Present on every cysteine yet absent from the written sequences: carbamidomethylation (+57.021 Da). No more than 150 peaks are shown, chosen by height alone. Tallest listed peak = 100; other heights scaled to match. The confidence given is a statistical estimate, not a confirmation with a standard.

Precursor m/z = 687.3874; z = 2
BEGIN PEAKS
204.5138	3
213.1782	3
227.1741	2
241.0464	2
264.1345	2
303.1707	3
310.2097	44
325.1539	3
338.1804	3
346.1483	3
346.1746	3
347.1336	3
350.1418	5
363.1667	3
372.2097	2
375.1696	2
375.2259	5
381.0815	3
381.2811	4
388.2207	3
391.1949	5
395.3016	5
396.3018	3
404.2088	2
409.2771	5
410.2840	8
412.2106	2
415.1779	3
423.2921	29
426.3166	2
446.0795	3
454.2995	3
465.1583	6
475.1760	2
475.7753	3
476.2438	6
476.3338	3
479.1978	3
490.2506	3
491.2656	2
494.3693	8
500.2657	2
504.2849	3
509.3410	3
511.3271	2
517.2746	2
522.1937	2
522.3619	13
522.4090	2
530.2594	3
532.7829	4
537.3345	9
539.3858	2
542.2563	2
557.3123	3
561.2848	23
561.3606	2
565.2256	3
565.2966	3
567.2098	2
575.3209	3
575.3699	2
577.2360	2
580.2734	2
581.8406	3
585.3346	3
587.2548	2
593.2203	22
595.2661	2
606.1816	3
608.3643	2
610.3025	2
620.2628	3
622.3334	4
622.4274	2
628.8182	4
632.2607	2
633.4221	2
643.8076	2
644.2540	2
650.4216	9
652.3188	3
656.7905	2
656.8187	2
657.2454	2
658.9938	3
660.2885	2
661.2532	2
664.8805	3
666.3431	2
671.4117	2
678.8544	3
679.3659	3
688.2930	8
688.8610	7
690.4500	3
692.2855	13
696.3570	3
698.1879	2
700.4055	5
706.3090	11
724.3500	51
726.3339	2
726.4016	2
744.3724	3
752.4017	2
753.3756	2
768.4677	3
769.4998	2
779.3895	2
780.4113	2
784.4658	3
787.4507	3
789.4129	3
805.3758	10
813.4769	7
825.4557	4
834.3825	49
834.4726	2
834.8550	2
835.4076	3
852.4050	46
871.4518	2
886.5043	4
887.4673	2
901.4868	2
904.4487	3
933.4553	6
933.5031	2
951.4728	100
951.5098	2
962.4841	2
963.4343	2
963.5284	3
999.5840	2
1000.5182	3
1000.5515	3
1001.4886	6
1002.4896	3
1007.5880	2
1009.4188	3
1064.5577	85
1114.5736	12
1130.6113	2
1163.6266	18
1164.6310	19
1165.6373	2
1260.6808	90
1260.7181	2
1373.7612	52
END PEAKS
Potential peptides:
#1 LPVIVQYADDIK (confidence 0.99)
Mods: none
Error: +0.0 ppm
Precursor neutral mass: 1372.760 Da
Residues whose order the peaks leave open: I11-K12
Labelled peaks: 375.2259 y3 +DIK; 490.2506 y4 +D; 561.2848 y5 +A; 724.3500 y6 +Y; 852.4050 y7 +Q; 951.4728 y8 +V; 476.2438 y8++; 1064.5577 y9 +I; 532.7829 y9++; 1163.6266 y10 +V; 1260.6808 y11 +P; 310.2097 b3 +LPV; 423.2921 b4 +I; 522.3619 b5 +V; 650.4216 b6 +Q; 813.4769 b7 +Y; 1114.5736 b10 +ADD; 933.4553 y8-H2O; 622.3334 y11-NH3++; 395.3016 a4; 494.3693 a5; 622.4274 a6; 1373.7612 prec; 363.1667 int QYA; 391.1949 int VQY; 409.2771 int PVIV; 415.1779 int ADDI; 465.1583 int YADD; 537.3345 int PVIVQ; 1164.6310 y10 iso1; 1165.6373 y10 iso2

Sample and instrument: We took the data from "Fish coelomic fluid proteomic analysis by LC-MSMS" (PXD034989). Peptides were generated by digestion with trypsin. Acquired on timsTOF Pro.